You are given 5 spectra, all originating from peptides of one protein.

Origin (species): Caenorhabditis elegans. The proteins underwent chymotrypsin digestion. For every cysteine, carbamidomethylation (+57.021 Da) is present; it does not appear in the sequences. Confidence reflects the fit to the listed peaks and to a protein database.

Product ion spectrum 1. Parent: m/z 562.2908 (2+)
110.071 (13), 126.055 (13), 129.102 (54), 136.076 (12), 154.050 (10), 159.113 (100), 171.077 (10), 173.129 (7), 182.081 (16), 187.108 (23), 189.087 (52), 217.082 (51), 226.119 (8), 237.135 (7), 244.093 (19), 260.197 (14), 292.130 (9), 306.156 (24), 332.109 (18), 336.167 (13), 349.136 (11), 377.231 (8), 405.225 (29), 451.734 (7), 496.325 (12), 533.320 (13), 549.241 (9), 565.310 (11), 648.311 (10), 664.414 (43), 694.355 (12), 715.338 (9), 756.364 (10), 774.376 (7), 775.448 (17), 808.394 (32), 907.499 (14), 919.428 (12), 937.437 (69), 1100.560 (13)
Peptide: SEDQPAHVKL
Confidence: 0.99
Explained peaks: 260.197 y2; 496.325 y4; 664.414 y6; 907.499 y8; 217.082 b2; 332.109 b3; 775.448 y7-NH3; 189.087 a2; 306.156 int(PAH); 405.225 int(PAHV); 533.320 int(PAHVK); 110.071 H immonium

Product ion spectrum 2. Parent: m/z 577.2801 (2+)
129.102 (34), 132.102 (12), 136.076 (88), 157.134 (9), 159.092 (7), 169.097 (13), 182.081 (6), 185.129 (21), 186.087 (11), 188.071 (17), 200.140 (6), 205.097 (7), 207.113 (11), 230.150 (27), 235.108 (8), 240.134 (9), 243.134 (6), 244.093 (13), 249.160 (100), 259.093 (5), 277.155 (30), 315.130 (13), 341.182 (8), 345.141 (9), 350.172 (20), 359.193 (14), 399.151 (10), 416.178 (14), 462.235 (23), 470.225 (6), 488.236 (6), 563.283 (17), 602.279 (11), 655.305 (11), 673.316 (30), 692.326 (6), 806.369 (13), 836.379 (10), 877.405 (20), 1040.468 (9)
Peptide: IYANETKEW
Confidence: 0.99
Explained peaks: 205.097 y1; 563.283 y4; 806.369 y6; 877.405 y7; 1040.468 y8; 277.155 b2; 462.235 b4; 692.326 b6; 249.160 a2; 186.087 int(AN); 207.113 int(YA-CO); 230.150 int(TK); 235.108 int(YA); 244.093 int(NE); 315.130 int(ANE); 341.182 int(ETK-H2O); 345.141 int(NET); 359.193 int(ETK); 416.178 int(ANET); 488.236 int(ETKE); 136.076 Y immonium; 159.092 W immonium

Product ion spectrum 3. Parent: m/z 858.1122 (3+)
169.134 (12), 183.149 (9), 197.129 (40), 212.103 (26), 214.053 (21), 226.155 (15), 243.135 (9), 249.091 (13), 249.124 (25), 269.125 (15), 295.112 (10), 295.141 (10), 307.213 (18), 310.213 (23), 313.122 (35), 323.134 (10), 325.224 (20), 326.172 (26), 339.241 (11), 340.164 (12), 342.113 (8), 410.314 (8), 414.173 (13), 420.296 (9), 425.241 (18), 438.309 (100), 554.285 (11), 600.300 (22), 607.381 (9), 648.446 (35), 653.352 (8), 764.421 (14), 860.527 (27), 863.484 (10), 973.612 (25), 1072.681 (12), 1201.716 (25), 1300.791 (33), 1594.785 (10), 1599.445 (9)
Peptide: KPVIPLPDLVEVKTGEEGEQTM[Oxidation]F
Confidence: 0.99
Explained peaks: 313.122 y2; 414.173 y3; 226.155 b2; 325.224 b3; 438.309 b4; 648.446 b6; 860.527 b8; 973.612 b9; 1072.681 b10; 1201.716 b11; 1300.791 b12; 249.124 y2-CH4SO; 295.112 y2-H2O; 307.213 b3-H2O; 420.296 b4-H2O; 410.314 a4; 169.134 int(PV-CO); 197.129 int(PV); 249.091 int(TM[Oxidation]); 310.213 int(PVI); 326.172 int(LPD); 425.241 int(PDLV); 554.285 int(PDLVE); 653.352 int(PDLVEV)

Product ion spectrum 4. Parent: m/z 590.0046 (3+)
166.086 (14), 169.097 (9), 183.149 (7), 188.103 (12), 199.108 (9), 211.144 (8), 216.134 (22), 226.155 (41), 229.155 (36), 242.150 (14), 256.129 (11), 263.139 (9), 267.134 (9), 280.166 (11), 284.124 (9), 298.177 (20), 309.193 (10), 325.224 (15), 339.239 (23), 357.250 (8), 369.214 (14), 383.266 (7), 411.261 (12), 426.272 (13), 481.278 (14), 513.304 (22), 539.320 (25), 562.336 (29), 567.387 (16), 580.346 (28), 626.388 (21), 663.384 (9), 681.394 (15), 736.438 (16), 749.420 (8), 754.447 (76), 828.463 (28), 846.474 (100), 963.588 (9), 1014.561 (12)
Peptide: SKPSILQPAPGTPKVTF
Confidence: 0.99
Explained peaks: 166.086 y1; 267.134 y2; 749.420 y7; 846.474 y8; 1014.561 y10; 216.134 b2; 513.304 b5; 626.388 b6; 754.447 b7; 828.463 y8-H2O; 199.108 b2-NH3; 736.438 b7-H2O; 369.214 b7-NH3++; 169.097 int(PA); 226.155 int(KP); 242.150 int(LQ); 256.129 int(PGT); 280.166 int(PSI-H2O); 298.177 int(PSI); 325.224 int(PKV); 411.261 int(PSIL); 426.272 int(KPSI); 481.278 int(PGTPK); 539.320 int(PSILQ); 580.346 int(PGTPKV)

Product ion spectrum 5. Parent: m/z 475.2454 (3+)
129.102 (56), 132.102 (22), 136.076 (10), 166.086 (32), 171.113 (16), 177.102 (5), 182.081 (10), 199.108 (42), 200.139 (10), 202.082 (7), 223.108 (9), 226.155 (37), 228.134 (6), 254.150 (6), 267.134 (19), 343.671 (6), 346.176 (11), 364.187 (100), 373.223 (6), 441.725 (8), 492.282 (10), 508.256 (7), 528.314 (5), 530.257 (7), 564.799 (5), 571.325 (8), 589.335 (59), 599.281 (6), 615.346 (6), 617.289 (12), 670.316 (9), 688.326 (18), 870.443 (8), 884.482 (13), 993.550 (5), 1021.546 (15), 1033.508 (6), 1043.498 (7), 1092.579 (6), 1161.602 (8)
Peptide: AKNSESAFPKPTF
Confidence: 0.99
Explained peaks: 166.086 y1; 267.134 y2; 364.187 y3; 492.282 y4; 589.335 y5; 200.139 b2; 530.257 b5; 617.289 b6; 688.326 b7; 346.176 y3-H2O; 571.325 y5-H2O; 599.281 b6-H2O; 670.316 b7-H2O; 171.113 int(PT-CO); 199.108 int(PT); 202.082 int(NS); 226.155 int(PK); 373.223 int(FPK)

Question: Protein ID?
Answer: Nuclear Pore complex Protein (npp-9, Q86G90).

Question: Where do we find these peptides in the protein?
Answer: KPVIPLPDLVEVKTGEEGEQTMF (256-278), IYANETKEW (286-294), SEDQPAHVKL (379-388), SKPSILQPAPGTPKVTF (498-514), AKNSESAFPKPTF (629-641).

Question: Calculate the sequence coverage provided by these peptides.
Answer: Sequence coverage is 8% (72 of 884 residues).